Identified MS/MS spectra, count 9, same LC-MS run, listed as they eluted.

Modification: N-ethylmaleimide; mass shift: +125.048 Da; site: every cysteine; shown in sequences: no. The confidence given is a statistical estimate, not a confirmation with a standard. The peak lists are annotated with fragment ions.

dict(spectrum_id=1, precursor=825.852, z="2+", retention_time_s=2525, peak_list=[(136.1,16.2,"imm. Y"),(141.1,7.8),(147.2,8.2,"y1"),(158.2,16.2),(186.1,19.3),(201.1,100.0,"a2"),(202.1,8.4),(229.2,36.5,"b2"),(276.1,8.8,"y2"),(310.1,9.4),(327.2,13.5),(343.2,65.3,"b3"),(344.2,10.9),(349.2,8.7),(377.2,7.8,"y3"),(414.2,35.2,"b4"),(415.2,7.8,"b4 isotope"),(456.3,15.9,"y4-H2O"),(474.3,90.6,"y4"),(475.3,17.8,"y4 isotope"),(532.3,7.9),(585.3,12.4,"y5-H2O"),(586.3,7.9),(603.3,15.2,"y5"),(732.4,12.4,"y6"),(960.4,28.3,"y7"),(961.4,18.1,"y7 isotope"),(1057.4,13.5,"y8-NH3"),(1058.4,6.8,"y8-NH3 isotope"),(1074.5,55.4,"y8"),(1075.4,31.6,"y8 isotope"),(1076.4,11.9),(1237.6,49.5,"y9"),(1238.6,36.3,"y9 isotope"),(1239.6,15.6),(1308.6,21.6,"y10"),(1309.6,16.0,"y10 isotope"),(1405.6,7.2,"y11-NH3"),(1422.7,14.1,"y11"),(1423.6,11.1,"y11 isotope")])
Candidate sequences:
  DINAYNCEEPTEK (0.99)

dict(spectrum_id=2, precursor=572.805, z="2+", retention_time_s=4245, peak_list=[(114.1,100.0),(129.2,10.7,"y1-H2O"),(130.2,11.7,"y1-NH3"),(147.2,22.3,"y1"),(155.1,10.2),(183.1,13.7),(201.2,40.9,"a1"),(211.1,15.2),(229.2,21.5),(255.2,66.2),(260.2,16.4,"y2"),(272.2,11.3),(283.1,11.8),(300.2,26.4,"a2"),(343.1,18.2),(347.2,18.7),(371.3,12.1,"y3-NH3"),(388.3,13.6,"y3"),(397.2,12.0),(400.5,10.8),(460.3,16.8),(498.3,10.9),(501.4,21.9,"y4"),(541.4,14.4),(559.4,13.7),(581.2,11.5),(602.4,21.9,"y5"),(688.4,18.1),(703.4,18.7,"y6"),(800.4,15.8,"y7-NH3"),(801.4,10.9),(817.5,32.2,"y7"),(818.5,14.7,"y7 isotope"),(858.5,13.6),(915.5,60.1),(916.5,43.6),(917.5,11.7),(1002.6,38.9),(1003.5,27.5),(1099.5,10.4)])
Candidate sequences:
  CVNTTLQIK (0.99)

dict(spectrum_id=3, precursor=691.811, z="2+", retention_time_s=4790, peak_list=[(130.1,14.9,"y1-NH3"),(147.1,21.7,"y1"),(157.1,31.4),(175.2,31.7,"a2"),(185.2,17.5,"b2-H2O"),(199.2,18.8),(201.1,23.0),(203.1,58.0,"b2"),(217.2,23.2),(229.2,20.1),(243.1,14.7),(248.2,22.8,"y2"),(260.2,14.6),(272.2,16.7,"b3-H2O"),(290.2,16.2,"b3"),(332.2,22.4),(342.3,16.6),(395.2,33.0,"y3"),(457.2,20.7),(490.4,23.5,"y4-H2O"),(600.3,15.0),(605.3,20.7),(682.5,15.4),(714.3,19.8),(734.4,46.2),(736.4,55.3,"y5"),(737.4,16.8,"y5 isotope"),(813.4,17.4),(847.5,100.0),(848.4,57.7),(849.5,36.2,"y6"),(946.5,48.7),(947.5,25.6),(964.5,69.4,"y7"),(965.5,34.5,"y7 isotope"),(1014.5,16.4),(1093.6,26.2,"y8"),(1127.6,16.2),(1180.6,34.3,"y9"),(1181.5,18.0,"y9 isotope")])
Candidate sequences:
  SDSEDICLFTK (0.99)

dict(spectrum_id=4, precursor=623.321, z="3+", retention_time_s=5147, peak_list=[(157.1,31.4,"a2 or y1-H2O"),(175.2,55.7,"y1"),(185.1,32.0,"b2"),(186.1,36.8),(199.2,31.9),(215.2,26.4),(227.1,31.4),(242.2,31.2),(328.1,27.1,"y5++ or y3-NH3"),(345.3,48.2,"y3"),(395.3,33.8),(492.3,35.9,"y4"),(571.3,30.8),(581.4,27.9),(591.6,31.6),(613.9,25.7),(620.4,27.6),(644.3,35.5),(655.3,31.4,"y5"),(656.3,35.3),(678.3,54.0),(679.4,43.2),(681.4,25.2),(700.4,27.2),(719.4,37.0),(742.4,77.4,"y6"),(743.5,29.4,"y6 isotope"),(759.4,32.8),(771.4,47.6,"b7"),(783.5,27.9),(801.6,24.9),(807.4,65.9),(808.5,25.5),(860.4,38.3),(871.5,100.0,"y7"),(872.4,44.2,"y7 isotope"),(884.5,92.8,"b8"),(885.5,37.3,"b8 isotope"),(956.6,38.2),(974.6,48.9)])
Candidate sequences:
  AIEKVDDLLESYM(+15.99)GIR (0.99)

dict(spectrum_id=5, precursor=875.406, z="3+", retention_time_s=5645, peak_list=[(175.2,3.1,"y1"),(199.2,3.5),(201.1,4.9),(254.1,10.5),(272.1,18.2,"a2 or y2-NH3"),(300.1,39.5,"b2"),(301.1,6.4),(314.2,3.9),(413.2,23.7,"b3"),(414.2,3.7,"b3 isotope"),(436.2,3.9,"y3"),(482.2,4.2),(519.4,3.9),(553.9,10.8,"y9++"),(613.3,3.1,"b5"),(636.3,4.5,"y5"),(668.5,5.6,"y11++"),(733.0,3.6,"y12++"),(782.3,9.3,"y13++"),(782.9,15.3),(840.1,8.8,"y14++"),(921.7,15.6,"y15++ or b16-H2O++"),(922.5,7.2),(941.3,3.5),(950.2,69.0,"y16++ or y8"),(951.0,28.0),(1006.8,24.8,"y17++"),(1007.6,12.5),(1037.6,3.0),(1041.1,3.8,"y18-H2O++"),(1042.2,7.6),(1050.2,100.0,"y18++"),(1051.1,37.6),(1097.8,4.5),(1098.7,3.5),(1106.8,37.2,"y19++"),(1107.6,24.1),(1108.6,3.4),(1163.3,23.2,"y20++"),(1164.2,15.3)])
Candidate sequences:
  ACLISLGYDVENDRQGEAEFNR (0.99)

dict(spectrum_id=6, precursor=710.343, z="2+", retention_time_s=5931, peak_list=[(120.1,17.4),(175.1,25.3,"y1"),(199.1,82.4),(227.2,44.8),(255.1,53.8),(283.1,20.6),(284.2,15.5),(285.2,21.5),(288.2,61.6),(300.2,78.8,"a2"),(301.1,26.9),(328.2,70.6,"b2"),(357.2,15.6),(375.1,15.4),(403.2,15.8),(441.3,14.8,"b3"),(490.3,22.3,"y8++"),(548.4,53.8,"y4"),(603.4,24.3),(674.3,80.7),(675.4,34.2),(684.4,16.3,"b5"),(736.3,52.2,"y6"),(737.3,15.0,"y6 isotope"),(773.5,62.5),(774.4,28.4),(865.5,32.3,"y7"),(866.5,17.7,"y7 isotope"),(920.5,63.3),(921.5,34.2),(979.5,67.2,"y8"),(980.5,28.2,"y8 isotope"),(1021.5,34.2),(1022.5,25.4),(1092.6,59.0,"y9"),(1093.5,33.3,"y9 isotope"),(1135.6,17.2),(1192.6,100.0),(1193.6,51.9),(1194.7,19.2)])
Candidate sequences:
  CVLNEGMPIYR (0.99)

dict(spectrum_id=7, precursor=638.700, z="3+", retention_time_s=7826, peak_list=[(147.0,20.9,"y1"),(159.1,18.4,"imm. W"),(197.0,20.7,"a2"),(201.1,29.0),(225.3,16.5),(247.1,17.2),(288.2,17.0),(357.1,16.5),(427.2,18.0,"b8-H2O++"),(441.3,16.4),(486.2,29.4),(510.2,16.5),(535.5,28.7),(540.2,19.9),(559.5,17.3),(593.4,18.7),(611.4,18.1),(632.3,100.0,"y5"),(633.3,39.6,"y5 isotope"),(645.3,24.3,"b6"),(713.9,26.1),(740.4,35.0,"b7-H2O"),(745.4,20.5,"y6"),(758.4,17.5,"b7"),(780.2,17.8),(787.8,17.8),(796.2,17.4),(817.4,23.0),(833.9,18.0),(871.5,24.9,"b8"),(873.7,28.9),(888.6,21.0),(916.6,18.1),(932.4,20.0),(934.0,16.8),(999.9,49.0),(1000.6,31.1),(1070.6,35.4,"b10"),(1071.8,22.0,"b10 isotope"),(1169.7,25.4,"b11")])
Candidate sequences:
  (-17.03)-QILAVHLLQAVLPSWDK (0.99)

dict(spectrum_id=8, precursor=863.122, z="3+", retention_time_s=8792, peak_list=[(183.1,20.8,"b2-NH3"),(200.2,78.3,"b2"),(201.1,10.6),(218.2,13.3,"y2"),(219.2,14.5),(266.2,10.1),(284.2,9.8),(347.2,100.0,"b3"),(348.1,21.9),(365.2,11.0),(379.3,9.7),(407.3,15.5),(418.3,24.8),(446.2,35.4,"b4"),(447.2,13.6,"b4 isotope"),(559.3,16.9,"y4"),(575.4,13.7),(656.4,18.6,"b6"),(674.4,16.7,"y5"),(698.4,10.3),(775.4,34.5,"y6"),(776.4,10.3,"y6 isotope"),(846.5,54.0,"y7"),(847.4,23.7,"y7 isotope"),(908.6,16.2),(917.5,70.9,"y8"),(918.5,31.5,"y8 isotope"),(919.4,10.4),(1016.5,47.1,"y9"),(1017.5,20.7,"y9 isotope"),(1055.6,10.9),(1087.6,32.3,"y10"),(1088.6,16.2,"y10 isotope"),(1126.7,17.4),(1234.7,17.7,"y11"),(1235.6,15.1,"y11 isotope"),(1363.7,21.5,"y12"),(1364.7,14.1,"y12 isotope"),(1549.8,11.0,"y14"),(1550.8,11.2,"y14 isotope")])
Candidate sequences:
  AQFVPLPVSVSVEFAVAATDCIAK (0.99)

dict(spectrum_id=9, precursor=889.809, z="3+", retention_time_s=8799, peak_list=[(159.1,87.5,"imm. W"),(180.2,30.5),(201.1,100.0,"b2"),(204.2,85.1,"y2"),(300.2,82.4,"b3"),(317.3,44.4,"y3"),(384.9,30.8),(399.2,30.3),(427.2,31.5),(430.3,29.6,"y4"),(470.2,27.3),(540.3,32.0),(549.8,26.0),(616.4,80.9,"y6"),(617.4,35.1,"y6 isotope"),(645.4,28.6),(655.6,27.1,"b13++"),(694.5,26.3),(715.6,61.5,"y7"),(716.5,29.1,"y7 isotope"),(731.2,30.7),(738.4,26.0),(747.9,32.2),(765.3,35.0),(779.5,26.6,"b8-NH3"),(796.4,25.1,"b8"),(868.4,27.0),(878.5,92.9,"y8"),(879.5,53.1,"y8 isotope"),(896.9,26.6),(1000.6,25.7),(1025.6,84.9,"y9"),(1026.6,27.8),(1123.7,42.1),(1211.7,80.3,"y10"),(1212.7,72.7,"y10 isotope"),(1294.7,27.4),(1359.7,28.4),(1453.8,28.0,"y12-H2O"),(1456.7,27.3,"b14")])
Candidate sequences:
  EAVLNGLVATEVLM(+15.99)WFYVGEIIGK (0.90)

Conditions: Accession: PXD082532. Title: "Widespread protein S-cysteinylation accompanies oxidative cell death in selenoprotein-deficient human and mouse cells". Organisms in this study: Homo sapiens and Mus musculus. The study asks whether disrupting selenocysteine metabolism upstream of GPX4 drives oxidative cell death, measuring protein S-cysteinylation. PSTK-knockout human HT-1080 cells and Txnrd1-knockout mouse Pfa1 cells were treated with or without buthionine sulfoximine to deplete glutathione, in the presence of liproxstatin-1, and cysteinylated, NEM-capped and unmodified cysteines were quantified in the same run. Sample details: extract: in-gel tryptic digest. For digestion, trypsin was used. Fragmentation was carried out by HCD, with Orbitrap Fusion Lumos as the instrument. Fragment masses are of low resolution, good to about 0.5 m/z.